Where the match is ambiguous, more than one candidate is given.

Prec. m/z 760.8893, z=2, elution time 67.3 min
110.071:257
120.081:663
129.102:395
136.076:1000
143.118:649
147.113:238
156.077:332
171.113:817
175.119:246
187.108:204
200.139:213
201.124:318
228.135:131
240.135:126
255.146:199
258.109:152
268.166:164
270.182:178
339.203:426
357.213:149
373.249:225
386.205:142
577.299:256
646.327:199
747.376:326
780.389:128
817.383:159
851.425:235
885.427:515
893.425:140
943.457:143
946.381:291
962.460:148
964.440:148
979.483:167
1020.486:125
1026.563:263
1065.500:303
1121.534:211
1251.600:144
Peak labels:
m/z 156.077: y1 +H
m/z 255.146: y2 +V
m/z 817.383: y7
m/z 1065.500: y9 +TF
m/z 1251.600: y11 +SV
m/z 171.113: b2 +AV
m/z 270.182: b3 +V
m/z 357.213: b4 +S
m/z 339.203: b4-H2O
m/z 143.118: a2
m/z 187.108: internal VS
m/z 201.124: internal VT
m/z 110.071: immonium H
m/z 120.081: immonium F
Sequence: AVVSVTFDNSFVVH, probability 99%
Mods: none
Monoisotopic mass: 1519.7671 Da
Precursor mass error: -2.0 ppm
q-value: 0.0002
Observed mass: 1519.764 Da
Termini: one end was not made by the enzyme

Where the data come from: The protease here was trypsin. Instrument = Orbitrap Exploris 480; fragmentation = HCD.